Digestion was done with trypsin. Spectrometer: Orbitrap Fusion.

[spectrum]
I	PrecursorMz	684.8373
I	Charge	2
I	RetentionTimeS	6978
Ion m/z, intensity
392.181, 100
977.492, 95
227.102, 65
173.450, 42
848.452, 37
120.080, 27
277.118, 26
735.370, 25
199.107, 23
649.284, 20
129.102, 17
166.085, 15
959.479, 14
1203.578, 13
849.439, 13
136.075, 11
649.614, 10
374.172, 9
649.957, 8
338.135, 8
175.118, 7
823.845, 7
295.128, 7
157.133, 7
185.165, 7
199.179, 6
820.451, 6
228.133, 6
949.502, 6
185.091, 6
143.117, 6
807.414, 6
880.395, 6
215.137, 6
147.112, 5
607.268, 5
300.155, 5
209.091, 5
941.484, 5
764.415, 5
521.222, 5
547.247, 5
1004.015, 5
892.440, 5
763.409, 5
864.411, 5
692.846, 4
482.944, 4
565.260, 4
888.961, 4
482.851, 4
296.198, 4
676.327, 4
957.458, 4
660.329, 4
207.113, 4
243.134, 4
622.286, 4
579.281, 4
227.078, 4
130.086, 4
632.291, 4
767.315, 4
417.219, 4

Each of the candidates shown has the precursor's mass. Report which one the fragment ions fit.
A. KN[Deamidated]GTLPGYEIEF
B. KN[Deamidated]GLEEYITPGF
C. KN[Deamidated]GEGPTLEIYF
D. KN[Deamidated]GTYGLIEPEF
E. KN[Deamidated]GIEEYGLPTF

Option D, KN[Deamidated]GTYGLIEPEF.

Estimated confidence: strong, 95%
Marked peaks: 120.08 (imm F), 136.08 (imm Y), 166.09 (y1+), 215.14 (internal-IE-CO), 227.10 (b2-NH3+), 243.13 (internal-IE), 277.12 (y2-H2O+), 295.13 (y2+), 374.17 (y3-H2O+), 392.18 (y3+), 521.22 (y4+), 547.25 (b5-H2O+), 565.26 (b5+), 622.29 (b6+), 676.33 (p-NH3++), 735.37 (b7+), 820.45 (a8+), 848.45 (b8+), 949.50 (a9+), 959.48 (b9-H2O+), 977.49 (b9+), 1203.58 (b11+)